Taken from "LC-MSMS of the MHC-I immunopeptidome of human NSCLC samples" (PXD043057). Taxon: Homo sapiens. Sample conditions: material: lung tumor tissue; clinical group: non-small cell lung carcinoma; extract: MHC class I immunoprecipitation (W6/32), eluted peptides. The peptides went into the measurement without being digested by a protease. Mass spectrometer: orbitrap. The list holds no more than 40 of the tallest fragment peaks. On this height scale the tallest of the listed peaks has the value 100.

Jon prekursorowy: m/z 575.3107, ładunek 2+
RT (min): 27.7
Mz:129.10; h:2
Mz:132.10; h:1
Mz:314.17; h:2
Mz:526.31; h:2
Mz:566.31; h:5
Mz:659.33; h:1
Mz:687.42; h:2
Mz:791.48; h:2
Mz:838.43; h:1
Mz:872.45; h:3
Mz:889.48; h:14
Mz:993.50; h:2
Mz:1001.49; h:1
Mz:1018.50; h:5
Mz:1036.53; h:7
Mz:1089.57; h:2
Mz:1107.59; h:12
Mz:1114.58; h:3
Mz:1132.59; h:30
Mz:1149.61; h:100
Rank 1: RRFARSDEL
P(correct): 0.99
Mods: none; Theoretical neutral mass: 1148.6051 Da; Error: +1.6 ppm; Bonds covered: 4 of 8; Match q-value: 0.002; Protein's organism: Homo sapiens; Neutral mass: 1148.607 Da
Annotated peaks: precursor+ at 1149.61 | b7+ at 889.48 | precursor-H2O++ at 566.31 | b8+ at 1018.50 | b7-NH3+ at 872.45 | y8+ at 993.50 | b5+ at 687.42 | b8-NH3+ at 1001.49 | y1+ at 132.10